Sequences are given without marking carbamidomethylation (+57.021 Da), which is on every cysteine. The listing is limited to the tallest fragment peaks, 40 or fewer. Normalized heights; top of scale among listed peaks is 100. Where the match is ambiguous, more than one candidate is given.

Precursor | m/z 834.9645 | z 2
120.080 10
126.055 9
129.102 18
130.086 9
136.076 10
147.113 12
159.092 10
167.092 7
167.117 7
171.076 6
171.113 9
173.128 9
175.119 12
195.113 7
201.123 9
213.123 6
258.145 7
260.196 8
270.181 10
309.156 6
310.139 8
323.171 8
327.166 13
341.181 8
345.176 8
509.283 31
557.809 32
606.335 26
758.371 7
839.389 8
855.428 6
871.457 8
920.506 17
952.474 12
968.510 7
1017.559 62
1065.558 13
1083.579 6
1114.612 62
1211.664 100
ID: VGLSTPPPPAYESIIK [highly likely]
PTMs: none
Elemental formula: C78H125N17O23
Theoretical neutral mass: 1667.9134 Da
Explained intensity: 71%
From protein: Myc target protein 1 (MYCT1, Q8N699)
Protein positions: 215-230
Protein's organism: Homo sapiens
Neutral mass: 1667.914 Da
Order not shown by the fragments: V1-L3, S4-T5, P9-I14
Matched peaks:
mz,ion
1211.66,y(11)
1017.56,y(9)
1114.61,y(10)
557.81,y(10)(2+)
509.28,y(9)(2+)
606.34,y(11)(2+)
129.10,a(2)
920.51,y(8)
147.11,y(1)
270.18,b(3)
136.08,Y immonium
201.12,int LS
130.09,y(1)-17
171.11,int GL
173.13,int LS-28
260.20,y(2)
258.15,int GLS
195.11,int PP
167.12,int PP-28

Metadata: Biological source: Homo sapiens. The digestion used trypsin. Fragmentation was carried out by HCD.